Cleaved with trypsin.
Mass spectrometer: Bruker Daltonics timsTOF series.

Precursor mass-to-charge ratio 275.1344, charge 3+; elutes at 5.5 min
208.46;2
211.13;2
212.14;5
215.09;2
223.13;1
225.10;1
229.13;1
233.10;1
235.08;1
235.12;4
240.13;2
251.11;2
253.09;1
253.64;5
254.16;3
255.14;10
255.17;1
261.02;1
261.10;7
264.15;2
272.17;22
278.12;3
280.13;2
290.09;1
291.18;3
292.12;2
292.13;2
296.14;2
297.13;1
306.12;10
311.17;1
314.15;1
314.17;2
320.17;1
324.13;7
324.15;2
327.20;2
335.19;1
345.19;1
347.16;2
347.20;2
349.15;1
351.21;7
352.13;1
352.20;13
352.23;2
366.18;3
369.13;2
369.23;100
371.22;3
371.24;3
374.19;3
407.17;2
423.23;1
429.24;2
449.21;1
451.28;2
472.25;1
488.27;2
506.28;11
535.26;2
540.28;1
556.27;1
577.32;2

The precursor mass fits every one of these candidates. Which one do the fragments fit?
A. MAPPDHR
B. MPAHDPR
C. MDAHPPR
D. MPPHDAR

The answer is C. Ion types: b and y; matched: 0 for A, 1 for B, 5 for C and 0 for D.

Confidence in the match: 99%
Peaks accounted for: 272.17 is y2, 369.23 is y3, 506.28 is y4, 253.64 is y4++, 577.32 is y5, 254.16 is y2-H2O, 255.14 is y2-NH3, 351.21 is y3-H2O, 352.20 is y3-NH3, 488.27 is y4-H2O, 235.12 is internal HP, 324.13 is internal DAH